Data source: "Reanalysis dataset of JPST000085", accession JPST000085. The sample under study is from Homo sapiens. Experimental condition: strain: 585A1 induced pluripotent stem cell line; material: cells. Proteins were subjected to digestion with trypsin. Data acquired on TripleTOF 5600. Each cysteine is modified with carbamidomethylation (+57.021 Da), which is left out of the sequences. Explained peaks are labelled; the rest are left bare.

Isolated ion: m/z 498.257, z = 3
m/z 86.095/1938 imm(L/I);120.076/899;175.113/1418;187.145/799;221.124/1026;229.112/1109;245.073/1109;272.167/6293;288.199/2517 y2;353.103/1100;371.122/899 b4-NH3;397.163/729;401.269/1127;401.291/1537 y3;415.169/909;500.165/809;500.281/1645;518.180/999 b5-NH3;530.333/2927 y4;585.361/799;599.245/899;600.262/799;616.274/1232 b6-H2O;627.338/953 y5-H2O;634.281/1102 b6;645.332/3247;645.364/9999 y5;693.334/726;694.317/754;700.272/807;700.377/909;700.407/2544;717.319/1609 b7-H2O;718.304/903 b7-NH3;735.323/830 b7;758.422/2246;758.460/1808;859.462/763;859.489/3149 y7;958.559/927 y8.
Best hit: GNDTFVTLDEILR
Posterior probability: 0.99
PTMs: none
Elemental formula: C65H105N17O23
Explained intensity: 47%
Bonds covered: 7 of 12
Species: Homo sapiens
Precursor neutral mass: 1491.749 Da